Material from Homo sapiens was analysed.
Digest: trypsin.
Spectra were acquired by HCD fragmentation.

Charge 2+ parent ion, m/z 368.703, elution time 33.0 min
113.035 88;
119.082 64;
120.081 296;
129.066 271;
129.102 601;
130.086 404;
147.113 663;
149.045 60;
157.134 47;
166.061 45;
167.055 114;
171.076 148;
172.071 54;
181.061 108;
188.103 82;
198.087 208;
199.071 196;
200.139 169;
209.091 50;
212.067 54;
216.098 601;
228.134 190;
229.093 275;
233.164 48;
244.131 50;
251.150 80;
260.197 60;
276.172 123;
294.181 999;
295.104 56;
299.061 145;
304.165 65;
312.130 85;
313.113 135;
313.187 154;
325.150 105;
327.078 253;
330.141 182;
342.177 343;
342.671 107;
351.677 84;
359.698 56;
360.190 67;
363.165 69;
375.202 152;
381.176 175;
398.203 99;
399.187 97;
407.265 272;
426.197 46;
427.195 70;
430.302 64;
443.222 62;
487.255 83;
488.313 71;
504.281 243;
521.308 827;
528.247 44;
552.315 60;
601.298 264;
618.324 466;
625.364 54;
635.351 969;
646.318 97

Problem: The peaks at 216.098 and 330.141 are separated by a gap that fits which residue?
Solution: The spacing comes out at 114.043. That corresponds to asparagine (N), residue mass 114.043.

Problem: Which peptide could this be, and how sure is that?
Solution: TNNLFK (confident, 99%)

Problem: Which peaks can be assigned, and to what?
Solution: y1 = 147.113 | y2 = 294.181 | y3 = 407.265 | y4 = 521.308 | y5 = 635.351 | b2 = 216.098 | b3 = 330.141 | b4 = 443.222 | y1-H2O = 129.102 | y1-NH3 = 130.086 | y2-H2O = 276.172 | y4-NH3 = 504.281 | y5-NH3 = 618.324 | b2-H2O = 198.087 | b2-NH3 = 199.071 | b3-H2O = 312.130 | b3-NH3 = 313.113 | b4-NH3 = 426.197 | a2 = 188.103 | precursor-H2O²⁺ = 359.698 | precursor-NH3²⁺ = 360.190 | internal-NL-CO = 200.139 | internal-NL = 228.134 | internal-NN = 229.093 | internal-NNL = 342.177 | internal-NLF = 375.202 | imm. F = 120.081

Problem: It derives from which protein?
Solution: Transcription initiation factor IIB (GTF2B, Q00403), residues 138 to 143.

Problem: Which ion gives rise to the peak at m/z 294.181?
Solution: Identity of m/z 294.181: y2 - the last 2 residues (FK), charge 1+.

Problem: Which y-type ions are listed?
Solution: y1, y2, y3, y4 and y5.